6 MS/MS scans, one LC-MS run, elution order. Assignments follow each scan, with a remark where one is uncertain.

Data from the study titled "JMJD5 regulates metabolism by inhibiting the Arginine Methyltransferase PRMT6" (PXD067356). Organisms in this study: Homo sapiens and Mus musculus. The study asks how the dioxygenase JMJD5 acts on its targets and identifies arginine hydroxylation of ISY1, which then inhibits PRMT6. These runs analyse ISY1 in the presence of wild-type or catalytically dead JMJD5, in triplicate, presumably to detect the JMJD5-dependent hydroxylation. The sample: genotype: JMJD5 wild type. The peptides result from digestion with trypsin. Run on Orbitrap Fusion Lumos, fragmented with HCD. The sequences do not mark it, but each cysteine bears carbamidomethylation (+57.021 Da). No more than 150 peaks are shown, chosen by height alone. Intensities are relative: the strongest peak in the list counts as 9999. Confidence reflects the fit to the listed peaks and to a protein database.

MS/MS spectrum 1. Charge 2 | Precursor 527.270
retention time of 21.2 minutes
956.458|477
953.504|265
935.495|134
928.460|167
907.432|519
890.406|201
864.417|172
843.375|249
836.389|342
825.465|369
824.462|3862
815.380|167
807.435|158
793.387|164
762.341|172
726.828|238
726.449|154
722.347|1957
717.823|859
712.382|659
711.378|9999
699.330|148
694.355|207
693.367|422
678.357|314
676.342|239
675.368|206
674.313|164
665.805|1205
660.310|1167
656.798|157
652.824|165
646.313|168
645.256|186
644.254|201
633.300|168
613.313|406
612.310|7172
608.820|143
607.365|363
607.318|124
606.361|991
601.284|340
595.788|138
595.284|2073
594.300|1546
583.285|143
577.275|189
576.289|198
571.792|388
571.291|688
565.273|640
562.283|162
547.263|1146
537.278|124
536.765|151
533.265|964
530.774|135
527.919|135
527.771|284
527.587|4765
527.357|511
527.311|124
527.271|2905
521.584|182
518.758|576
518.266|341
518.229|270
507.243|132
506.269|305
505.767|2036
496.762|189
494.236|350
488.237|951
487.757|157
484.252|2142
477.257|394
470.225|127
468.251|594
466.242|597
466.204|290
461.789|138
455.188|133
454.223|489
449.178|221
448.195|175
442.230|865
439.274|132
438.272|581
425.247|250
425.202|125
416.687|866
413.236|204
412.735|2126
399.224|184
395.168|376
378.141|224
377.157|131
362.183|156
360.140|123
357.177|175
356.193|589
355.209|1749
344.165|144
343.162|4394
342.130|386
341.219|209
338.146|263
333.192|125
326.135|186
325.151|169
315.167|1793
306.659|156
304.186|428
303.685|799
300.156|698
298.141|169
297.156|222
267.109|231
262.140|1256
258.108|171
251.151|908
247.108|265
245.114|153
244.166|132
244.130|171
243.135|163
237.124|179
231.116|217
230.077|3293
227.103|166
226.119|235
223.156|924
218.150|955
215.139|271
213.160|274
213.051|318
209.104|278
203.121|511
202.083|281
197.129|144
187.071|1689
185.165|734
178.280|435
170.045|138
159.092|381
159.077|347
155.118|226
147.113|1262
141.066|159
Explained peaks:
y1	147.11
y2	218.15
y3	355.21
y4	484.25
y5	612.31
y5++	306.66
y6	711.38
y6++	356.19
y7	824.46
y7++	412.74
y8	953.50
y8++	477.26
b2	230.08
b3	343.16
b4	442.23
b6	699.33
b7	836.39
b8	907.43
y4-H2O	466.24
y5-H2O	594.30
y5-NH3	595.28
y6-H2O	693.37
y6-NH3	694.36
y7-NH3	807.44
y8-H2O	935.50
y8-H2O++	468.25
b3-H2O	325.15
b8-NH3	890.41
a2	202.08
a3	315.17
precursor-H2O++	518.27
precursor-NH3++	518.76
precursor++	527.27
internal LV-CO	185.17
internal HA	209.10
internal LV	213.16
internal EL-CO	215.14
internal EL	243.14
internal QE	258.11
internal EH	267.11
internal EHA	338.15
internal LVQ	341.22
internal VQE	357.18
internal QEH-H2O	377.16
internal QEH	395.17
internal QEHA	466.20
internal VQEH	494.24
b3 M+1	344.17
y7++ M+1	413.24
y5 M+1	613.31
y6 M+1	712.38
y7 M+1	825.47
Likeliest peptide: [Carbamyl]-GELVQEHAK, probability 0.85; or something else, probability 0.15
Mods: carbamylation on the N-terminus | Monoisotopic mass: 1052.5251 Da | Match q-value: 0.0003

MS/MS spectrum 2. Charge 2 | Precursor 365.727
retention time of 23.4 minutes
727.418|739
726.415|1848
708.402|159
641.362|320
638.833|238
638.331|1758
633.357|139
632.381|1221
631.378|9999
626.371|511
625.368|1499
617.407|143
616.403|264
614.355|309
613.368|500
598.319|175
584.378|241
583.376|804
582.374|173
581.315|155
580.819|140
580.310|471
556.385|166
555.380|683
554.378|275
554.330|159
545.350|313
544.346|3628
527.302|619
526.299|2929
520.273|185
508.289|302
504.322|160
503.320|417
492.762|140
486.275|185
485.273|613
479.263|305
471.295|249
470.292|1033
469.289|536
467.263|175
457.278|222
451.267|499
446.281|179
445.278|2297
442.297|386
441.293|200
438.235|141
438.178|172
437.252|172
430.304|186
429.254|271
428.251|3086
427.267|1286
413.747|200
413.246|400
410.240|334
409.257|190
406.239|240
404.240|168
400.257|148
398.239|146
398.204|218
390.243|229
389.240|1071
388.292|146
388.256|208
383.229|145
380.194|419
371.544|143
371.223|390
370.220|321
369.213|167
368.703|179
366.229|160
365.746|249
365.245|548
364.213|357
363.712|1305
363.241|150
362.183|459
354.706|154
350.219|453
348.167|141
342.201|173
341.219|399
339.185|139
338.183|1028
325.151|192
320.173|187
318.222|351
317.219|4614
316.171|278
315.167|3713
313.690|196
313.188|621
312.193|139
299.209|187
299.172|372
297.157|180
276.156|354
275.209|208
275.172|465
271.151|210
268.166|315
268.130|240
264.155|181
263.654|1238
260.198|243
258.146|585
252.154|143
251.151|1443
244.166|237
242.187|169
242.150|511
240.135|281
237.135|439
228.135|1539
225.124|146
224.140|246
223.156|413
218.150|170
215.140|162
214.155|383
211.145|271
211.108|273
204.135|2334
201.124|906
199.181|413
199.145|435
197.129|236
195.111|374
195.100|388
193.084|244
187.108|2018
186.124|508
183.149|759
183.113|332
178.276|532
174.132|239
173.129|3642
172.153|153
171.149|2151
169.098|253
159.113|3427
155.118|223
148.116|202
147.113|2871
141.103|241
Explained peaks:
y1	147.11
y2	204.14
y3	317.22
y4	445.28
y5	544.35
y6	631.38
b2	187.11
y2-H2O	186.12
y3-H2O	299.21
y4-H2O	427.27
y4-NH3	428.25
y6-H2O	613.37
y6-NH3	614.36
b2-H2O	169.10
b3-H2O	268.17
a2	159.11
internal QL-CO	214.16
internal VQ	228.14
internal QL	242.15
internal SVQ-H2O	297.16
internal QLG	299.17
internal SVQ	315.17
internal VQL	341.22
internal VQLG	398.24
y1 M+1	148.12
internal SVQ M+1	316.17
y3 M+1	318.22
y4-NH3 M+1	429.25
y4 M+1	446.28
y5 M+1	545.35
y6 M+1	632.38
Likeliest peptide: VSVQLGK, probability 0.90
Mods: none | Monoisotopic mass: 729.4385 Da

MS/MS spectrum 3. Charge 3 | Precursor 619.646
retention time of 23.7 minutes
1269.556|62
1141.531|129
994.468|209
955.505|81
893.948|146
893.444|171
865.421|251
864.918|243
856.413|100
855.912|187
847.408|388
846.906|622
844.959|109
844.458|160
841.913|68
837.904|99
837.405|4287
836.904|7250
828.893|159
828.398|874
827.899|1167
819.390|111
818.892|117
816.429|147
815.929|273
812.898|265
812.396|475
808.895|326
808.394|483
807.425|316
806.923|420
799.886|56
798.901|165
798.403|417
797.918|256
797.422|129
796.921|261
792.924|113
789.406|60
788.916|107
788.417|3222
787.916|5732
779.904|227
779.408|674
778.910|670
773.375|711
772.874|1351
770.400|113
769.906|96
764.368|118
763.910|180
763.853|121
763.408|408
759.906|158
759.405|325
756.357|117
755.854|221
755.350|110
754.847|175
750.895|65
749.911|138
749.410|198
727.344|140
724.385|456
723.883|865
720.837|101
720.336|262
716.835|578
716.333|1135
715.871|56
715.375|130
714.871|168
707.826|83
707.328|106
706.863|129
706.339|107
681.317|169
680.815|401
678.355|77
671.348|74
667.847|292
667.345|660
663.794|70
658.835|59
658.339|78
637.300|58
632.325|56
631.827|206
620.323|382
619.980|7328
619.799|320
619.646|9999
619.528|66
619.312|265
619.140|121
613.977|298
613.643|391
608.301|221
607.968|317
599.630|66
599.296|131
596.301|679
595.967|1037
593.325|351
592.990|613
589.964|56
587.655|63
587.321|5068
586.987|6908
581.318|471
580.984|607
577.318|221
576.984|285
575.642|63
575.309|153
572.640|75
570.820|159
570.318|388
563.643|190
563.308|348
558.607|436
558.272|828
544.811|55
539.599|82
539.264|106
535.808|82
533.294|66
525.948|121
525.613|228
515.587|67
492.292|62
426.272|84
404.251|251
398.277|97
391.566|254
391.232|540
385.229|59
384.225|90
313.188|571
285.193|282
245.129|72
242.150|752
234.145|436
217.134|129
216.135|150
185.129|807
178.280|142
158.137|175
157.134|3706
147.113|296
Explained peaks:
y1	147.11
y2	234.15
y4	404.25
y5	533.29
y11++	637.30
y12++	680.82
y13++	716.33
y14++	772.87
y15++	808.39
y15+++	539.26
y16++	836.90
y16+++	558.27
y17++	893.44
y17+++	595.97
b2	185.13
b3	242.15
b4	313.19
b5	426.27
b10++	492.29
b11++	535.81
b14++	727.34
b15++	755.85
b16++	812.40
b17++	855.91
y2-H2O	216.14
y12-H3PO4++	631.83
y13-H3PO4++	667.35
y13-H2O++	707.33
y14-H3PO4++	723.88
y14-NH3++	764.37
y15-H3PO4++	759.41
y16-H3PO4++	787.92
y16-H2O++	827.90
y17-H3PO4++	844.46
b12-H3PO4++	570.32
b14-H3PO4++	678.36
b15-H3PO4++	706.86
b16-H3PO4++	763.41
b17-H3PO4++	806.92
b17-H2O++	846.91
a2	157.13
a4	285.19
a5	398.28
precursor-H3PO4+++	586.99
precursor-H2O+++	613.64
precursor+++	619.65
a2 M+1	158.14
y15+++ M+1	539.60
y16+++ M+1	558.61
b12-H3PO4++ M+1	570.82
precursor-H3PO4+++ M+1	587.32
precursor-H3PO4+++ M+2	587.66
y17+++ M+1	596.30
precursor-H2O+++ M+1	613.98
precursor+++ M+1	619.98
y12-H3PO4++ M+1	632.33
y13-H3PO4++ M+1	667.85
y12++ M+1	681.32
y13-H2O++ M+1	707.83
y13++ M+1	716.84
y14-H3PO4++ M+1	724.39
b15++ M+1	756.36
y15-H3PO4++ M+1	759.91
b16-H3PO4++ M+1	763.91
y14++ M+1	773.38
y16-H3PO4++ M+1	788.42
y16-H3PO4++ M+2	788.92
b17-H3PO4++ M+1	807.43
y15++ M+1	808.90
b16++ M+1	812.90
y16-H2O++ M+1	828.40
y16-H2O++ M+2	828.89
y16++ M+1	837.41
y16++ M+2	837.90
y17-H3PO4++ M+1	844.96
b17-H2O++ M+1	847.41
b17++ M+1	856.41
y17++ M+1	893.95
Likeliest peptide: AIGALASSRRSS[Phospho]SEGLSK, probability 0.65; or AIGALAS[Phospho]SRRSSSEGLSK, probability 0.15; or AIGALASSRRS[Phospho]SSEGLSK, probability 0.10; or AIGALASS[Phospho]RRSSSEGLSK, probability 0.05
The doubt is over which residue is modified.

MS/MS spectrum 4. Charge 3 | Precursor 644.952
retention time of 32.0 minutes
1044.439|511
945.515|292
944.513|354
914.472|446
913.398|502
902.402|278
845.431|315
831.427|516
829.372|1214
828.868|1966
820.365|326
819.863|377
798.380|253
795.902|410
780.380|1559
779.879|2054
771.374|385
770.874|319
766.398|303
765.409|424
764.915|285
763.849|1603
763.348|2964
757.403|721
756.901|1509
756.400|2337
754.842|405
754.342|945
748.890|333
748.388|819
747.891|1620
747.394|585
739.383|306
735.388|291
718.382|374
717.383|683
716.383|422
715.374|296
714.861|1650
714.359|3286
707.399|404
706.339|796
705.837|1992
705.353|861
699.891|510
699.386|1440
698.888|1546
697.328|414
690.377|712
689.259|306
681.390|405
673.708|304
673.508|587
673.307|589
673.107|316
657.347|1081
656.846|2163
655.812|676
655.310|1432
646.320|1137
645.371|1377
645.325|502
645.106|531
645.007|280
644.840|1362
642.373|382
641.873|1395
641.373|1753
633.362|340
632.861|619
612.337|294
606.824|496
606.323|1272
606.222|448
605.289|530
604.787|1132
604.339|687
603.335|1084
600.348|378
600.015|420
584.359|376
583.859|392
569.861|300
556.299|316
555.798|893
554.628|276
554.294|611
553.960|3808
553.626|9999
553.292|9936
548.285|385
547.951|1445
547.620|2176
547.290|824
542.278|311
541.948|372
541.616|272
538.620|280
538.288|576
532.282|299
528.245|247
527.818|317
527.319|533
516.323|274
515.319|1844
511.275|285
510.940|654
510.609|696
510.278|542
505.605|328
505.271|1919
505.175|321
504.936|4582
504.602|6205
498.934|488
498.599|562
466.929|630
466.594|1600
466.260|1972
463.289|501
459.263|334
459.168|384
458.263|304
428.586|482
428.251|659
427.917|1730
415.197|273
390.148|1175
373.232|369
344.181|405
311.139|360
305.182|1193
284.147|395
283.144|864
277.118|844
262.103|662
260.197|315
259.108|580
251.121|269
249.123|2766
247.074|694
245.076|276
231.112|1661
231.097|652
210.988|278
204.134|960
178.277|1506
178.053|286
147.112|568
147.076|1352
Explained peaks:
y1	147.11
y2	204.13
y3	305.18
y5	515.32
y11++	604.79
y12++	655.31
y13++	705.84
y14++	763.35
y15++	828.87
y16++	902.40
b2	277.12
y7-H3PO4	681.39
y11-H3PO4++	555.80
y12-H3PO4++	606.32
y13-H3PO4++	656.85
y13-NH3++	697.33
y14-H3PO4++	714.36
y14-H2O++	754.34
y15-H3PO4++	779.88
y15-H2O++	819.86
b2-H2O	259.11
b3-H2O	390.15
b4-H2O	505.18
b5-H2O	606.22
a2	249.12
y5 M+1	516.32
y11-H3PO4++ M+1	556.30
y11++ M+1	605.29
y12-H3PO4++ M+1	606.82
y12++ M+1	655.81
y13-H3PO4++ M+1	657.35
y13++ M+1	706.34
y14-H3PO4++ M+1	714.86
y14-H2O++ M+1	754.84
y14++ M+1	763.85
y15-H3PO4++ M+1	780.38
y15-H2O++ M+1	820.37
y15++ M+1	829.37
Likeliest peptide: EFMDTTGERSPS[Phospho]PLTGK, probability 0.70; or EFMDTTGERS[Phospho]PSPLTGK, probability 0.30
The doubt is over which residue is modified.

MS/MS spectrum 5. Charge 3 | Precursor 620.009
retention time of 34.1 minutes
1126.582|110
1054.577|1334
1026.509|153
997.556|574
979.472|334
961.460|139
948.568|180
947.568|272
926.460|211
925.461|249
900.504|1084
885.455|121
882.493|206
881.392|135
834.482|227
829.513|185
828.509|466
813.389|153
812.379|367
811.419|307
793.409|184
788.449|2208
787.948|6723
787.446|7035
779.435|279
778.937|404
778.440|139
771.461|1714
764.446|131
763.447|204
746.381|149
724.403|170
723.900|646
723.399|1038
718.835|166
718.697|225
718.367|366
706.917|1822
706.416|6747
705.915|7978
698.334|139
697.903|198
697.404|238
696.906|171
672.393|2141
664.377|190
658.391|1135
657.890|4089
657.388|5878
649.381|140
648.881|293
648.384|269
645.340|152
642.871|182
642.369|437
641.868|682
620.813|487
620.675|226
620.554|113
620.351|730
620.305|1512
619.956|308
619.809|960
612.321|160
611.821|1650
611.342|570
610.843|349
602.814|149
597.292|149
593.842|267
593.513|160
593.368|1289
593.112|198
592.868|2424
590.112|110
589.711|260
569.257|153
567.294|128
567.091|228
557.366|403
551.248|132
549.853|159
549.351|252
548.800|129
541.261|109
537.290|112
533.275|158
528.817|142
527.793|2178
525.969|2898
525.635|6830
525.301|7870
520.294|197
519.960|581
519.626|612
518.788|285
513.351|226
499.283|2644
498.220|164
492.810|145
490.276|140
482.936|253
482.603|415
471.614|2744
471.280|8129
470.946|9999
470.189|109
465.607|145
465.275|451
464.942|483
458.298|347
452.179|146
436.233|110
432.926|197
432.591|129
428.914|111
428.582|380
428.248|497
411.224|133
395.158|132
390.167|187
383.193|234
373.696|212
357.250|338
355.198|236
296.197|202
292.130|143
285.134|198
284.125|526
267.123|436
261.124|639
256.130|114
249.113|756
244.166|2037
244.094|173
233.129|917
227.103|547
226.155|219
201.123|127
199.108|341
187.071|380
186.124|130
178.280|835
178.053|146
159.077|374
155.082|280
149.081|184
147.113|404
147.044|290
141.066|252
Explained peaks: no ion series assigned
Likeliest peptide: unidentified

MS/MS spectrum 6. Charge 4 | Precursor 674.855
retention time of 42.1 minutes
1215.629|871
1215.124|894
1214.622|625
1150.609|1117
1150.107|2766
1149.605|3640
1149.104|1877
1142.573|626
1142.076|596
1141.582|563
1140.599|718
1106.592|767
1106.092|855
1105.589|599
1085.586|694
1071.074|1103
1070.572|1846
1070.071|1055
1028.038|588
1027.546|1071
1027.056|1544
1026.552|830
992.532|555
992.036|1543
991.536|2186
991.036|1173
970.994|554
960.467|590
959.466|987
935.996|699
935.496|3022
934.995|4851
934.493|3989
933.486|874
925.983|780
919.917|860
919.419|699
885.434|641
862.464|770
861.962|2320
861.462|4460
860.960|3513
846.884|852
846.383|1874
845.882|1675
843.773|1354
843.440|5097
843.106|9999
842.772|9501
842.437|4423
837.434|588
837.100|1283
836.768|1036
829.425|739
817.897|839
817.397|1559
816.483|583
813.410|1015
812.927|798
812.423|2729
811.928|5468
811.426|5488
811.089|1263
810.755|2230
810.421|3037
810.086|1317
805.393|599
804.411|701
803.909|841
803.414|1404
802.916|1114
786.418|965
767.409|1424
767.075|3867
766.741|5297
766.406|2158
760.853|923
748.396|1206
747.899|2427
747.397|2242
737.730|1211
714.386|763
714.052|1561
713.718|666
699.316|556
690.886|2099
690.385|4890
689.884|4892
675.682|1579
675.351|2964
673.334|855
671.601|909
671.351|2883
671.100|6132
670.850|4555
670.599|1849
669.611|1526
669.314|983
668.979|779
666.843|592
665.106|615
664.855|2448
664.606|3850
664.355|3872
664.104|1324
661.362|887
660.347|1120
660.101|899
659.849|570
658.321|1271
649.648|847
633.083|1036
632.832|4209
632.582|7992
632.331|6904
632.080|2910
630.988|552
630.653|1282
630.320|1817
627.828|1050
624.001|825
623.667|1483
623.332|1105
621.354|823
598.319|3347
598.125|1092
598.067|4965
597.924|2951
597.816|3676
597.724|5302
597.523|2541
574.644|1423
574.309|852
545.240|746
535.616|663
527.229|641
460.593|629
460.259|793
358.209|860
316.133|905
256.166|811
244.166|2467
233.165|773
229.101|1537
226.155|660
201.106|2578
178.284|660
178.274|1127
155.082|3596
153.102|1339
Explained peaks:
y2	244.17
y3	358.21
y10++	621.35
y11++	689.88
y11+++	460.26
y12++	747.40
y13++	811.43
y14++	860.96
y14+++	574.31
y15++	934.49
y15+++	623.33
y16++	991.04
y17++	1026.55
y18++	1070.07
y18+++	713.72
y20++	1149.10
y20+++	766.41
y21++	1214.62
y21+++	810.09
y22+++	842.44
y22++++	632.08
b8	829.43
b19++	1105.59
y2-H2O	226.16
y13-NH3++	802.92
y15-NH3++	925.98
y20-NH3++	1140.60
b7-NH3	699.32
b9-NH3	959.47
precursor-NH3++++	670.60
internal PMS	316.13
internal PMSASA	545.24
y11+++ M+1	460.59
y14+++ M+1	574.64
y15+++ M+1	623.67
y15+++ M+2	624.00
y22++++ M+1	632.33
y22++++ M+2	632.58
y22++++ M+3	632.83
precursor-NH3++++ M+1	670.85
precursor-NH3++++ M+2	671.10
precursor-NH3++++ M+3	671.35
y11++ M+1	690.39
y11++ M+2	690.89
y18+++ M+1	714.05
y18+++ M+2	714.39
y12++ M+1	747.90
y12++ M+2	748.40
y20+++ M+1	766.74
y20+++ M+2	767.08
y20+++ M+3	767.41
y13-NH3++ M+1	803.41
y13-NH3++ M+2	803.91
y13-NH3++ M+3	804.41
y21+++ M+1	810.42
y21+++ M+2	810.76
y21+++ M+3	811.09
y13++ M+1	811.93
y13++ M+2	812.42
y13++ M+3	812.93
y22+++ M+1	842.77
y22+++ M+2	843.11
y22+++ M+3	843.44
y14++ M+1	861.46
y14++ M+2	861.96
y14++ M+3	862.46
y15++ M+1	935.00
y15++ M+2	935.50
y15++ M+3	936.00
b9-NH3 M+1	960.47
y16++ M+1	991.54
y16++ M+2	992.04
y16++ M+3	992.53
y17++ M+1	1027.06
y18++ M+1	1070.57
y18++ M+2	1071.07
b19++ M+1	1106.09
b19++ M+2	1106.59
y20++ M+1	1149.61
y20++ M+2	1150.11
y20++ M+3	1150.61
y21++ M+1	1215.12
y21++ M+2	1215.63
Likeliest peptide: [Carbamyl]-KPMSASALFVQDHRPQFLIENPK, probability 0.65; or K[Carbamyl]PMSASALFVQDHRPQFLIENPK, probability 0.10; or something else, probability 0.25
The doubt is over which residue is modified.